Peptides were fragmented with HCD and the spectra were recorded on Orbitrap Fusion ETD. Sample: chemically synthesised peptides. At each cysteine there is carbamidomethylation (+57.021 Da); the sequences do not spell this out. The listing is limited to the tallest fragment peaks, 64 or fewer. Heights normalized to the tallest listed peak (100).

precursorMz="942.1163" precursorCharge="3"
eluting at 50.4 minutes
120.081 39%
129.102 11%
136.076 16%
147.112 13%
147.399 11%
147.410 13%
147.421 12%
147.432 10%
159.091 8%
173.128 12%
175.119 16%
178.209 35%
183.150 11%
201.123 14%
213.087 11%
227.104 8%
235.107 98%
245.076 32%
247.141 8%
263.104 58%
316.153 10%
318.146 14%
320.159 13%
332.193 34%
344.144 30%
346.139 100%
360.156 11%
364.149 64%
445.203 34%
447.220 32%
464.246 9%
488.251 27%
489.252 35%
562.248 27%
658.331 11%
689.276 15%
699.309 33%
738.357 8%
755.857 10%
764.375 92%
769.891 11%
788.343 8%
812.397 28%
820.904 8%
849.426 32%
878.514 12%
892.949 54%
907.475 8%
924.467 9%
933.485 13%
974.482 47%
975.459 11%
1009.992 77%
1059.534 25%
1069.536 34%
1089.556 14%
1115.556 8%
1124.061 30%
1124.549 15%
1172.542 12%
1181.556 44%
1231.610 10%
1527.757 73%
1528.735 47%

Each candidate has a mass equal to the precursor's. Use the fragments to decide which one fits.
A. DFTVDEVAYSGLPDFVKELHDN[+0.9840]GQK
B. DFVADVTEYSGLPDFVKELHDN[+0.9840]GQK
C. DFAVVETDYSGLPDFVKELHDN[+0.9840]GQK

A, which is DFTVDEVAYSGLPDFVKELHDN[+0.9840]GQK. Count the b and y ions that match: 20 for A, 16 for B and 15 for C.

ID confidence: fairly confident, 95%
Fragment annotation: {"120.081": "imm F", "129.102": "y1-H2O", "136.076": "imm Y", "147.112": "y1", "173.128": "TV-CO internal", "201.123": "TV internal", "213.087": "PD internal", "235.107": "a2", "245.076": "DE internal", "247.141": "FV internal", "263.104": "b2", "316.153": "TVD internal", "332.193": "y3", "344.144": "VDE internal", "346.139": "b3-H2O", "360.156": "PDF internal", "364.149": "b3", "445.203": "b4-H2O", "447.220": "y4", "562.248": "y5", "658.331": "y11(2+)", "689.276": "b6-H2O", "699.309": "y6", "755.857": "y13-NH3(2+)", "764.375": "y13(2+)", "788.343": "b7-H2O", "812.397": "y7", "820.904": "y14(2+)", "849.426": "y15(2+)", "892.949": "y16(2+)", "974.482": "y17(2+)", "1009.992": "y18(2+)", "1059.534": "y19(2+)", "1069.536": "y9", "1115.556": "y20-NH3(2+)", "1124.061": "y20(2+)", "1124.549": "y20(2+) iso1", "1172.542": "y21-H2O(2+)", "1181.556": "y21(2+)", "1527.757": "y13"}